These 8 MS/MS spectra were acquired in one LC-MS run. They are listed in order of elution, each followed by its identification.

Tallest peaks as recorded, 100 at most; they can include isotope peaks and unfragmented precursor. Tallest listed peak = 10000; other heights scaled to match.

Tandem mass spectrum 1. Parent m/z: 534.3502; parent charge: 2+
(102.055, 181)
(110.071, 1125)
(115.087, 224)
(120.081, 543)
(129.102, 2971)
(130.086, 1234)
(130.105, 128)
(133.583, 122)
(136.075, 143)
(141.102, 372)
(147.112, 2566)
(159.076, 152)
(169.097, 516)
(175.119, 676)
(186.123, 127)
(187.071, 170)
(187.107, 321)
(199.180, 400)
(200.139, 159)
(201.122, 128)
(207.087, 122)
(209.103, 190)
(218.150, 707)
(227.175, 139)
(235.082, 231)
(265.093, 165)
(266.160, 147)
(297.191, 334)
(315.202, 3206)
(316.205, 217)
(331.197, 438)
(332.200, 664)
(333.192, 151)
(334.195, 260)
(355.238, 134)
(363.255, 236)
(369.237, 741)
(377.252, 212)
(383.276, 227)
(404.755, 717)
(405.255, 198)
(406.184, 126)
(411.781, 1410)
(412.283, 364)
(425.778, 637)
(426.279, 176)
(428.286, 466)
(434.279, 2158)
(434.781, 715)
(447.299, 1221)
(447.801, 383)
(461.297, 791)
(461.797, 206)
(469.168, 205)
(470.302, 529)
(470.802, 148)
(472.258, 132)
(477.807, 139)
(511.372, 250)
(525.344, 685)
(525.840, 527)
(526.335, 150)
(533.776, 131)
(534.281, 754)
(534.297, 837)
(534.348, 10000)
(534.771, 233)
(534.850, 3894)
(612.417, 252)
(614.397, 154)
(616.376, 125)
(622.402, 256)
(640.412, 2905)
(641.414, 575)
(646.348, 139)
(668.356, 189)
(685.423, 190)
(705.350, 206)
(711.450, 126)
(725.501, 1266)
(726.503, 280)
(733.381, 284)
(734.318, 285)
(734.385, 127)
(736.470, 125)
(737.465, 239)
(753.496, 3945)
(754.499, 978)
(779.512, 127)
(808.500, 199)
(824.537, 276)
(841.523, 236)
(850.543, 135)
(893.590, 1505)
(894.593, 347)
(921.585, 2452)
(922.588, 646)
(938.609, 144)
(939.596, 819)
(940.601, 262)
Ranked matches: {"IIRKEIPAK": "very strong, 99%"}
Calculated monoisotopic mass: 1066.6863 Da
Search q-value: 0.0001
From protein: Adenosine 5'-monophosphoramidase HINT1 (HINT1, P49773)
Interpreted peaks:
m/z 534.348: parent++
m/z 753.496: b6
m/z 534.850: parent++ iso1
m/z 315.202: y3
m/z 129.102: y1-H2O
m/z 640.412: b5
m/z 147.112: y1
m/z 921.585: b8
m/z 893.590: a8
m/z 725.501: a6
m/z 130.086: y1-NH3
m/z 754.499: b6 iso1
m/z 461.297: b8++
m/z 218.150: y2
m/z 525.344: parent-H2O++
m/z 922.588: b8 iso1
m/z 425.778: b7++
m/z 641.414: b5 iso1
m/z 169.097: PA internal
m/z 428.286: y4
m/z 199.180: a2
m/z 141.102: PA-CO internal
m/z 894.593: a8 iso1
m/z 297.191: y3-H2O
m/z 726.503: a6 iso1
m/z 622.402: b5-H2O
m/z 612.417: a5
m/z 511.372: b4
m/z 841.523: y7
m/z 383.276: b3
m/z 316.205: y3 iso1
m/z 377.252: b6++
m/z 461.797: b8++ iso1
m/z 685.423: y6
m/z 102.055: immonium E
m/z 426.279: b7++ iso1
m/z 200.139: y2-H2O
m/z 227.175: b2
m/z 477.807: y8++
m/z 850.543: b7
m/z 130.105: y1-H2O iso1
m/z 201.122: y2-NH3
m/z 736.470: b6-NH3

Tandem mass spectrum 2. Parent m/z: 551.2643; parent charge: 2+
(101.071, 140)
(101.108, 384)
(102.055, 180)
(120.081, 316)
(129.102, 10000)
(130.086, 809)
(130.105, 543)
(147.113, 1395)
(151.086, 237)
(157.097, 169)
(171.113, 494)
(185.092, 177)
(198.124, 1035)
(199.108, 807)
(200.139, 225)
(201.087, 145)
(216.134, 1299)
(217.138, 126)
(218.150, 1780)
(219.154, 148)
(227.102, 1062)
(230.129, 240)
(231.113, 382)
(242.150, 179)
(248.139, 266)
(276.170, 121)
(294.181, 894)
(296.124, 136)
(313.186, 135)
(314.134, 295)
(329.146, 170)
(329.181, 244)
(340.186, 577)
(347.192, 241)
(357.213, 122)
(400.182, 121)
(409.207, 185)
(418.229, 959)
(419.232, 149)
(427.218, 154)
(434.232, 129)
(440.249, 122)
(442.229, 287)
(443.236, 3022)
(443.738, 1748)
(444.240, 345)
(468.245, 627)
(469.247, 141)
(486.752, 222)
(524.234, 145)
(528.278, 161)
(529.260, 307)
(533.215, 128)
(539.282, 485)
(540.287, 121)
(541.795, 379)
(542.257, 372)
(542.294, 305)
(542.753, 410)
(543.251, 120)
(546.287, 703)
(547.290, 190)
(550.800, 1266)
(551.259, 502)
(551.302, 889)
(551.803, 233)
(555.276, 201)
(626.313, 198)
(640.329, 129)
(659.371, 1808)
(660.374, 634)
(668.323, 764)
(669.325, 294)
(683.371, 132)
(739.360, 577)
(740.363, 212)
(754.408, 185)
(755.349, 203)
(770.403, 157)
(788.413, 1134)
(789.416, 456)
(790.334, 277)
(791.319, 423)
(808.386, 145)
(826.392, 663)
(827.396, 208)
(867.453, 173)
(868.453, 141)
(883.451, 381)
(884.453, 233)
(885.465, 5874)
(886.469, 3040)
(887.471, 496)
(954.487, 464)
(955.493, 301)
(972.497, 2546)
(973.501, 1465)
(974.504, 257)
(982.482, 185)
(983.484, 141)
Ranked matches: {"QFSSKDDFK": "strong, 90%"}
Calculated monoisotopic mass: 1100.5138 Da
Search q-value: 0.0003
From protein: Collagen alpha-1(XXVIII) chain (COL28A1, Q2UY09)
Interpreted peaks:
m/z 129.102: y1-H2O
m/z 147.113: y1
m/z 294.181: y2
m/z 130.086: y1-NH3
m/z 826.392: y7
m/z 739.360: y6
m/z 130.105: y1-H2O iso1
m/z 551.259: parent++
m/z 791.319: b7-NH3
m/z 542.753: parent-NH3++
m/z 101.108: immonium K
m/z 542.257: parent-H2O++
m/z 120.081: immonium F
m/z 790.334: b7-H2O
m/z 248.139: a2
m/z 740.363: y6 iso1
m/z 827.396: y7 iso1
m/z 409.207: y3
m/z 524.234: y4
m/z 808.386: y7-H2O
m/z 101.071: a1
m/z 276.170: y2-H2O
m/z 543.251: parent-NH3++ iso1

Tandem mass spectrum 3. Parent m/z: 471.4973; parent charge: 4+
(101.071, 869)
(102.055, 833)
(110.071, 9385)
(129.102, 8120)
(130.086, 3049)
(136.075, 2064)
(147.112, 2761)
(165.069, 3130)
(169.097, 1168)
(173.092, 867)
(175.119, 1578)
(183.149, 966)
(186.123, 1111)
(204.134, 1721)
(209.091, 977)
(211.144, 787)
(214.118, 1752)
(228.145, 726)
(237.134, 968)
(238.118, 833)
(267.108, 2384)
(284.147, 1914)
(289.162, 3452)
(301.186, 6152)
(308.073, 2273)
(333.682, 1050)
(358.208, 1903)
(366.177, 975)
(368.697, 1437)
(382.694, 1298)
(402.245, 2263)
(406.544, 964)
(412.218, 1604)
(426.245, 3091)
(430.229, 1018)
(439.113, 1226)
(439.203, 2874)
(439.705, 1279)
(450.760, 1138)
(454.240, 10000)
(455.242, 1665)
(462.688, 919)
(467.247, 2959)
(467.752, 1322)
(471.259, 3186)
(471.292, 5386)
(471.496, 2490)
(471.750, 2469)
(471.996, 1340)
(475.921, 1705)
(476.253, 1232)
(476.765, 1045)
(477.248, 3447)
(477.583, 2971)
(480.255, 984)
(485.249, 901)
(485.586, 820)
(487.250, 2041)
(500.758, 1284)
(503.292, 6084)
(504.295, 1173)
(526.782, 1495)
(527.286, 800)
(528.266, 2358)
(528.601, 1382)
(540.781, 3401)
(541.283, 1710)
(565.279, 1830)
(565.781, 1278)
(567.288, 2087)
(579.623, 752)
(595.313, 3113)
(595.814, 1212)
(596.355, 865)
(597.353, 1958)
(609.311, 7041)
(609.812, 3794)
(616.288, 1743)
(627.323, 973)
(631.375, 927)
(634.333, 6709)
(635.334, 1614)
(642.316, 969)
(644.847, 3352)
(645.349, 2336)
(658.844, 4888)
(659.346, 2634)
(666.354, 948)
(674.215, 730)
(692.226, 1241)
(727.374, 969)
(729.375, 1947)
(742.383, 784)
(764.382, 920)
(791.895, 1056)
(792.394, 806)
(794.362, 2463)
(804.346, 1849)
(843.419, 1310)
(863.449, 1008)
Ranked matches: {"RAPEPRPEFHVHEPGK": "very strong, 99%"}
Calculated monoisotopic mass: 1881.9598 Da
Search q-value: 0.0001
From protein: Titin (TTN, Q8WZ42)
Interpreted peaks:
m/z 454.240: b4
m/z 110.071: immonium H
m/z 129.102: y1-H2O
m/z 609.311: b10++
m/z 301.186: y3
m/z 658.844: b11++
m/z 609.812: b10++ iso1
m/z 477.248: y12+++
m/z 540.781: b9++
m/z 426.245: a4
m/z 130.086: y1-NH3
m/z 477.583: y12+++ iso1
m/z 467.247: b8++
m/z 147.112: y1
m/z 659.346: b11++ iso1
m/z 471.496: parent++++
m/z 471.750: parent++++ iso1
m/z 528.266: b13+++
m/z 567.288: y5
m/z 284.147: y5++
m/z 204.134: y2
m/z 541.283: b9++ iso1
m/z 455.242: b4 iso1
m/z 412.218: y4-H2O
m/z 528.601: b13+++ iso1
m/z 467.752: b8++ iso1
m/z 186.123: y2-H2O
m/z 791.895: b13++
m/z 333.682: y6++
m/z 430.229: y4
m/z 480.255: PEPR internal
m/z 366.177: VHE internal
m/z 627.323: PRPEF internal
m/z 727.374: b12++
m/z 406.544: b10+++
m/z 666.354: y6
m/z 764.382: PRPEFH internal
m/z 485.249: b12+++
m/z 102.055: immonium E
m/z 485.586: b12+++ iso1
m/z 792.394: b13++ iso1
m/z 579.623: b15+++
m/z 228.145: b2

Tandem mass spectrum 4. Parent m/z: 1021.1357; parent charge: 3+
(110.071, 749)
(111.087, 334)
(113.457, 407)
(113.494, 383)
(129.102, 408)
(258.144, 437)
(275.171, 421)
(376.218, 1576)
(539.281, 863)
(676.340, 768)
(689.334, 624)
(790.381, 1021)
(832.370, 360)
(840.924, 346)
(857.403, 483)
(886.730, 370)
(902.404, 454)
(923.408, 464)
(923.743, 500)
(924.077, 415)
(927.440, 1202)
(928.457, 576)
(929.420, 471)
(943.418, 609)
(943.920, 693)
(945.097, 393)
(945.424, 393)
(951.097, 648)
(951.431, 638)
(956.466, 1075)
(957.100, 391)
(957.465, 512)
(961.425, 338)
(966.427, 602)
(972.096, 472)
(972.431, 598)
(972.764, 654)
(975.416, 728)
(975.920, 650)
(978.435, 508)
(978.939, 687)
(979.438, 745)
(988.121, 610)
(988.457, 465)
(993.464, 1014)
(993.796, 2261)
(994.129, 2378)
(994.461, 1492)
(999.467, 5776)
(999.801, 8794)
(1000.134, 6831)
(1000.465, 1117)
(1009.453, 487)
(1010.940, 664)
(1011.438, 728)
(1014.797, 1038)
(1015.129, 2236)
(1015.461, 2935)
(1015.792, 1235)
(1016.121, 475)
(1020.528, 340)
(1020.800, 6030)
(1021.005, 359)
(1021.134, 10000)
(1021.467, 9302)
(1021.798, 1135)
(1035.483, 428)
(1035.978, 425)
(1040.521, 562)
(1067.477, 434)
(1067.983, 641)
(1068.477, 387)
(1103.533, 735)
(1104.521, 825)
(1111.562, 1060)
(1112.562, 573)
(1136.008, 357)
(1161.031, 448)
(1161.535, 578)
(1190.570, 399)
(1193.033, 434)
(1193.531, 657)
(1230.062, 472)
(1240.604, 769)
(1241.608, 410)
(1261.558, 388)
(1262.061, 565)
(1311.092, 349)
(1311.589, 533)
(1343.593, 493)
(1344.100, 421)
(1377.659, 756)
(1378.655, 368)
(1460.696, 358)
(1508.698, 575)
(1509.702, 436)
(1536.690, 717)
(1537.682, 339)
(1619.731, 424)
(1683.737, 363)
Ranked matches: {"SRWQQGNVFSC[Carbamidomethyl]SVM[Oxidation]HEALHNHYTQK isolated at M+1": "strong, 90%"}
Calculated monoisotopic mass: 3059.3879 Da
Interpreted peaks:
m/z 1021.134: parent+++ iso1
m/z 1021.467: parent+++ iso2
m/z 999.801: parent-CH4SO+++ iso1
m/z 1000.134: parent-CH4SO+++ iso2
m/z 1020.800: parent+++
m/z 999.467: parent-CH4SO+++
m/z 1015.461: parent-NH3+++ iso1
m/z 1015.129: parent-NH3+++
m/z 376.218: y3
m/z 1015.792: parent-NH3+++ iso2
m/z 927.440: y7
m/z 1021.798: parent+++ iso3
m/z 1000.465: parent-CH4SO+++ iso3
m/z 956.466: b8
m/z 1111.562: y9
m/z 1014.797: parent-H2O+++
m/z 790.381: y6
m/z 539.281: y4
m/z 1240.604: y10
m/z 676.340: y5
m/z 1377.659: y11
m/z 110.071: immonium H
m/z 1103.533: b9
m/z 975.416: b16++
m/z 1011.438: b17++ iso1
m/z 1536.690: b13
m/z 1010.940: b17++
m/z 1193.531: b20++ iso1
m/z 975.920: b16++ iso1
m/z 1067.983: b18++ iso1
m/z 689.334: y11++
m/z 1508.698: a13
m/z 1112.562: y9 iso1
m/z 1262.061: b21++ iso1
m/z 1040.521: y8
m/z 957.465: b8 iso1
m/z 857.403: b7
m/z 1016.121: parent-NH3+++ iso3
m/z 258.144: y2-NH3
m/z 1509.702: a13 iso1
m/z 1067.477: b18++
m/z 1193.033: b20++
m/z 1619.731: b14-CH4SO
m/z 275.171: y2
m/z 1241.608: y10 iso1
m/z 129.102: y1-H2O
m/z 1190.570: b10
m/z 1261.558: b21++
m/z 1068.477: b18++ iso2
m/z 1378.655: y11 iso1
m/z 1683.737: b14
m/z 1460.696: y12-CH4SO
m/z 1136.008: b19++
m/z 1537.682: b13 iso1

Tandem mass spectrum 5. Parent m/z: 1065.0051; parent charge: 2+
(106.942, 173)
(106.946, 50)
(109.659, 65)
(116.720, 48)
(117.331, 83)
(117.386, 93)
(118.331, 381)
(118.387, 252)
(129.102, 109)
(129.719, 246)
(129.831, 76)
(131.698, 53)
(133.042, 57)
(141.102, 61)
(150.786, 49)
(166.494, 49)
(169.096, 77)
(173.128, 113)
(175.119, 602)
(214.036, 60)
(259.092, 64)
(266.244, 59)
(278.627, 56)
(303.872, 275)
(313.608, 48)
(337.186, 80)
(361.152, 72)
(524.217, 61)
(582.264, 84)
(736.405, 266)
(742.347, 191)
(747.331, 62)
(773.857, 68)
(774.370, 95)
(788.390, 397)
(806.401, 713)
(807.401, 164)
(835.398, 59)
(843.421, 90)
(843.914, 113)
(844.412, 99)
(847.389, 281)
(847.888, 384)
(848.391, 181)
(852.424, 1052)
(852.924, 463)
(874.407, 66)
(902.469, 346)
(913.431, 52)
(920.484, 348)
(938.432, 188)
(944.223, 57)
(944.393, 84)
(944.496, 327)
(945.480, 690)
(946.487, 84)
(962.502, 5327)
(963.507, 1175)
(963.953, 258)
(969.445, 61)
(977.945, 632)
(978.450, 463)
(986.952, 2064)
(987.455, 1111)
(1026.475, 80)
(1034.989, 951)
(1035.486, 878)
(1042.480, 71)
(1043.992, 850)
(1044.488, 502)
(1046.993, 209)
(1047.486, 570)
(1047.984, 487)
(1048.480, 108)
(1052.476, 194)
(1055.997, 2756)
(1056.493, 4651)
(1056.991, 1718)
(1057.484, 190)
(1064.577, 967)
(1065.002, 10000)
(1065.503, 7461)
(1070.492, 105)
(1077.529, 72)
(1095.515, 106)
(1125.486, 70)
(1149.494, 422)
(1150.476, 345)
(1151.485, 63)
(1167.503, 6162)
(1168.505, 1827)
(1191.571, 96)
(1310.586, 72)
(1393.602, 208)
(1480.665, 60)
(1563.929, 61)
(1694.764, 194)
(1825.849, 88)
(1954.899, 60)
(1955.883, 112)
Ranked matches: {"YFDRINENDPEYIRER": "very strong, 99%"}
Calculated monoisotopic mass: 2127.9974 Da
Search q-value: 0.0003
From protein: Gamma-adducin (ADD3, Q9UEY8)
Interpreted peaks:
m/z 1065.002: parent++
m/z 1065.503: parent++ iso1
m/z 1167.503: b9
m/z 962.502: y7
m/z 1056.493: parent-NH3++
m/z 1055.997: parent-H2O++
m/z 1168.505: b9 iso1
m/z 1056.991: parent-NH3++ iso1
m/z 963.507: y7 iso1
m/z 852.424: y13++
m/z 945.480: y7-NH3
m/z 977.945: b15++
m/z 175.119: y1
m/z 978.450: b15++ iso1
m/z 852.924: y13++ iso1
m/z 1149.494: b9-H2O
m/z 788.390: PEYIRE internal
m/z 1150.476: b9-NH3
m/z 944.496: y7-H2O
m/z 736.405: y5
m/z 1393.602: b11
m/z 1052.476: b8
m/z 1057.484: parent-NH3++ iso2
m/z 938.432: b7
m/z 843.914: y13-NH3++
m/z 844.412: y13-NH3++ iso1
m/z 1191.571: y9
m/z 774.370: y12++
m/z 843.421: y13-H2O++
m/z 1825.849: b14
m/z 582.264: b4
m/z 946.487: y7-NH3 iso1
m/z 1077.529: y8
m/z 1151.485: b9-NH3 iso1
m/z 969.445: b15-NH3++
m/z 1954.899: b15
m/z 913.431: b14++

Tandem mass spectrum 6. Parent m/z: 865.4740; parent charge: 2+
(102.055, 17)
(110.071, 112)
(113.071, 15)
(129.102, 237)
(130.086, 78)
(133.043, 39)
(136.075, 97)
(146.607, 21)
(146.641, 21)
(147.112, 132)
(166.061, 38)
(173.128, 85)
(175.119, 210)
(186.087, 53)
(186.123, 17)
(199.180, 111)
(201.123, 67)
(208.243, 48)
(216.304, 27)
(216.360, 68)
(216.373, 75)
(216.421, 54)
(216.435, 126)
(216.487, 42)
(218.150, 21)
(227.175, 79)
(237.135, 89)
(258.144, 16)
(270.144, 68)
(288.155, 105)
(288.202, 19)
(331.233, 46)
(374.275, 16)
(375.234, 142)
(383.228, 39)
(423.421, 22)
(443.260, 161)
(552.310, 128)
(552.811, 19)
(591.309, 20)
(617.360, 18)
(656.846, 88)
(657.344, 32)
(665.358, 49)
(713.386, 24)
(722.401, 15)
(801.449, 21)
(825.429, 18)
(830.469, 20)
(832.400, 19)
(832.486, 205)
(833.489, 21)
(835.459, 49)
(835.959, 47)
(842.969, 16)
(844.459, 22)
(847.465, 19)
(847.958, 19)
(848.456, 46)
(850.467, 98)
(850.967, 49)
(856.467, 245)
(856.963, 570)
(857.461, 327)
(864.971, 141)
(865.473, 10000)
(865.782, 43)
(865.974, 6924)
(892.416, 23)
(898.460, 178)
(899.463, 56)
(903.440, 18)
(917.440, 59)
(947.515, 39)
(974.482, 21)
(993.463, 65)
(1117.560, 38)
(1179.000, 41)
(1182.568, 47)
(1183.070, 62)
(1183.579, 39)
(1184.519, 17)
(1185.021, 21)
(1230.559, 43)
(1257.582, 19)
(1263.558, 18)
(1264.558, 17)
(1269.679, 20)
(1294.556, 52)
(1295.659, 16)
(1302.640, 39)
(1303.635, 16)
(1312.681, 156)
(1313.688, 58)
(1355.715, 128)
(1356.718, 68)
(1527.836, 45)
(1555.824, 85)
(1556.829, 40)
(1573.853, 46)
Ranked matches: {"SLSLPERDKISESLR": "very strong, 99%"}
Calculated monoisotopic mass: 1728.9370 Da
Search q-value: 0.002
From protein: Utrophin (UTRN, P46939)
Interpreted peaks:
m/z 865.473: parent++
m/z 865.974: parent++ iso1
m/z 856.963: parent-NH3++
m/z 857.461: parent-NH3++ iso1
m/z 856.467: parent-H2O++
m/z 175.119: y1
m/z 832.486: y7
m/z 898.460: b8
m/z 1312.681: y11-NH3
m/z 375.234: y3
m/z 552.310: y9++
m/z 1355.715: b12
m/z 288.155: b3
m/z 656.846: y11-NH3++
m/z 1555.824: b14
m/z 173.128: a2
m/z 270.144: b3-H2O
m/z 1356.718: b12 iso1
m/z 201.123: b2
m/z 1313.688: y11-NH3 iso1
m/z 899.463: b8 iso1
m/z 665.358: y11++
m/z 1527.836: a14
m/z 1556.829: b14 iso1
m/z 383.228: b4-H2O
m/z 947.515: y8
m/z 657.344: y11-NH3++ iso1
m/z 713.386: y12-NH3++
m/z 833.489: y7 iso1
m/z 591.309: y5
m/z 288.202: y2
m/z 552.811: y9++ iso1
m/z 102.055: immonium E

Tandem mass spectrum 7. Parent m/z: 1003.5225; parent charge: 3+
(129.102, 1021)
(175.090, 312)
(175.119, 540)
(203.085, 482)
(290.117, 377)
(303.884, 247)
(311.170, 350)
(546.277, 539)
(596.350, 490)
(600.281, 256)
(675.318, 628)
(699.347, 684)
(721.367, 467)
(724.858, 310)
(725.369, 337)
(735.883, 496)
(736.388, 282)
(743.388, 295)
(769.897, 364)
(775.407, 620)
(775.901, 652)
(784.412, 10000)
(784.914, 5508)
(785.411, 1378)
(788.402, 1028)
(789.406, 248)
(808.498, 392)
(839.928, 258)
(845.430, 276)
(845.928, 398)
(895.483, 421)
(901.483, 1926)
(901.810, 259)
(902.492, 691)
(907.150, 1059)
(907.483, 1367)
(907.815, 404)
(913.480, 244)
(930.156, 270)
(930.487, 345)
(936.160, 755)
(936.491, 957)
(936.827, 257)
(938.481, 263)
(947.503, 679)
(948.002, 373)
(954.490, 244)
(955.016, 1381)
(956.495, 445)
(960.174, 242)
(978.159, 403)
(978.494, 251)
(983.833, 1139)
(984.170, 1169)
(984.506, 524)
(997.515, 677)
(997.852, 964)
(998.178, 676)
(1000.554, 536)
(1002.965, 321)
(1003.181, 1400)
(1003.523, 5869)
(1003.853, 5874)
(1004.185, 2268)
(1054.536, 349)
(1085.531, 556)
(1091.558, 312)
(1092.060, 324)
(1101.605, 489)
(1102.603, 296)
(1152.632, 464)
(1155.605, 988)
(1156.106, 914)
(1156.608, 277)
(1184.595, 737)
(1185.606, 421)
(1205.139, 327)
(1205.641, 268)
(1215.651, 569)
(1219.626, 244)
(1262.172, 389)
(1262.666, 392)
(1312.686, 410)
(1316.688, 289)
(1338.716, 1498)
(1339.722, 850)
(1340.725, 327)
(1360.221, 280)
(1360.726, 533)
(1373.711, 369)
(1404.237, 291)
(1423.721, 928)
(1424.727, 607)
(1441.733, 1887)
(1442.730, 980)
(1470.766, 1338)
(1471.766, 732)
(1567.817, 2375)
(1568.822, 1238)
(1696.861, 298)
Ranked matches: {"MASPVNVKEEVKEPPGTNTVILEYAHR": "very strong, 99%"}
Calculated monoisotopic mass: 3007.5437 Da
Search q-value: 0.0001
From protein: Small membrane A-kinase anchor protein (C2orf88, Q9BSF0)
Interpreted peaks:
m/z 784.412: y14++
m/z 1003.853: parent+++ iso1
m/z 1003.523: parent+++
m/z 784.914: y14++ iso1
m/z 1567.817: y14
m/z 1004.185: parent+++ iso2
m/z 901.483: y7
m/z 1441.733: b13
m/z 785.411: y14++ iso2
m/z 907.483: y24+++ iso1
m/z 1470.766: y13
m/z 1568.822: y14 iso1
m/z 907.150: y24+++
m/z 788.402: y6
m/z 1155.605: y20++
m/z 1442.730: b13 iso1
m/z 997.852: parent-H2O+++ iso1
m/z 936.491: y25+++ iso1
m/z 1423.721: b13-H2O
m/z 1156.106: y20++ iso1
m/z 936.160: y25+++
m/z 1184.595: b11
m/z 1471.766: y13 iso1
m/z 902.492: y7 iso1
m/z 699.347: b7
m/z 997.515: parent-H2O+++
m/z 998.178: parent-H2O+++ iso2
m/z 775.901: y14-NH3++
m/z 675.318: y5
m/z 775.407: y14-H2O++
m/z 1424.727: b13-H2O iso1
m/z 1215.651: y10
m/z 1085.531: b10
m/z 175.119: y1
m/z 546.277: y4
m/z 1000.554: y8
m/z 1360.726: y24++ iso1
m/z 735.883: y13++
m/z 1101.605: y9
m/z 203.085: b2
m/z 721.367: b13++
m/z 1185.606: b11 iso1
m/z 1312.686: b12
m/z 907.815: y24+++ iso2
m/z 290.117: b3
m/z 1373.711: y12
m/z 769.897: b14++
m/z 311.170: PVN internal
m/z 1054.536: b20++
m/z 1205.139: y21++
m/z 1092.060: y19++ iso1
m/z 175.090: a2
m/z 1091.558: y19++
m/z 1696.861: y15
m/z 1102.603: y9 iso1
m/z 1316.688: y11
m/z 736.388: y13++ iso1
m/z 1360.221: y24++
m/z 1156.608: y20++ iso2
m/z 1205.641: y21++ iso1
m/z 938.481: b9-H2O
m/z 839.928: y15-H2O++
m/z 936.827: y25+++ iso2
m/z 600.281: b6
m/z 789.406: y6 iso1

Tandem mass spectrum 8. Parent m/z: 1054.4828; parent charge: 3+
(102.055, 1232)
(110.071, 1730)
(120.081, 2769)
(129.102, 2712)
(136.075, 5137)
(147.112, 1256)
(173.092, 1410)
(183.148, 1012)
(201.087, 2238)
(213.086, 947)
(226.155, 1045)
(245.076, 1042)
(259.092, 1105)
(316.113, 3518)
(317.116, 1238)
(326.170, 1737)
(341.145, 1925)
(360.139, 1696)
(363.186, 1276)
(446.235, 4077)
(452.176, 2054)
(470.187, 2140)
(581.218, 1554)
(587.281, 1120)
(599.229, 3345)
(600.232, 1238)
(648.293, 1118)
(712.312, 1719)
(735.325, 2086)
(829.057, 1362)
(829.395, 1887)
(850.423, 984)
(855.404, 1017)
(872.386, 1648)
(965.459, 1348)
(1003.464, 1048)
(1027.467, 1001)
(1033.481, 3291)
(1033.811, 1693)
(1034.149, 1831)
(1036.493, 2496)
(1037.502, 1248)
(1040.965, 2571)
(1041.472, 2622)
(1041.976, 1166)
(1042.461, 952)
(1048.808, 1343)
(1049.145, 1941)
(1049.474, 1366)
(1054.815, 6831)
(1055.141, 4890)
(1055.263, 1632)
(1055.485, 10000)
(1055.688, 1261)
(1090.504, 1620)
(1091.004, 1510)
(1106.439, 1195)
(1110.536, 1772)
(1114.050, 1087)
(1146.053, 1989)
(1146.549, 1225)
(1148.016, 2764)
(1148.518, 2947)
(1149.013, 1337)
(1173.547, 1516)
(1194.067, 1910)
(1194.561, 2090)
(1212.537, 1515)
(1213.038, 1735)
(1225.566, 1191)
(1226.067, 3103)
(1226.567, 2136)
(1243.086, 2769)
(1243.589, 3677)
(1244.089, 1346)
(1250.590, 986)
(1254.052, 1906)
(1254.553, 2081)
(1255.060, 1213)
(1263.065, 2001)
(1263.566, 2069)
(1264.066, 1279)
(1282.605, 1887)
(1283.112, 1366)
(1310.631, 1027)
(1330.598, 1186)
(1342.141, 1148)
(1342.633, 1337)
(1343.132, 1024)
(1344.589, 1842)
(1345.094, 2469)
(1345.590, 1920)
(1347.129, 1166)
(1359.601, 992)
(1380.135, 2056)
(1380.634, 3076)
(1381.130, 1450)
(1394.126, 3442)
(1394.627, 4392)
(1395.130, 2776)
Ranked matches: {"[Gln->pyro-Glu]-QQTEELC[Carbamidomethyl]ATIDKVLQDSLSM[Oxidation]HSSDSPSR": "very strong, 99%"}
Calculated monoisotopic mass: 3160.4289 Da
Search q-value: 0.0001
From protein: Muscular LMNA-interacting protein (MLIP, Q5VWP3)
Interpreted peaks:
m/z 446.235: y4
m/z 599.229: b5
m/z 1226.067: y22++ iso1
m/z 470.187: b4
m/z 1226.567: y22++ iso2
m/z 735.325: y7
m/z 452.176: b4-H2O
m/z 341.145: b3
m/z 110.071: immonium H
m/z 712.312: b6
m/z 360.139: TEE internal
m/z 872.386: y8
m/z 581.218: b5-H2O
m/z 600.232: b5 iso1
m/z 102.055: immonium E
m/z 1106.439: y10
m/z 1225.566: y22++
m/z 648.293: y6

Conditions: Material from Homo sapiens was analysed. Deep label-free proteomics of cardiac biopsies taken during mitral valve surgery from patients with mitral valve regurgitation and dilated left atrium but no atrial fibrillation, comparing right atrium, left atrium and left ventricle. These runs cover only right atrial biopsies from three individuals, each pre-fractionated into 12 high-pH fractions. Experimental condition: material: right atrium biopsy; clinical group: mitral valve regurgitation; fraction: 3. Protein digestion was performed with trypsin. Precursors were fragmented using HCD; instrument: Q Exactive.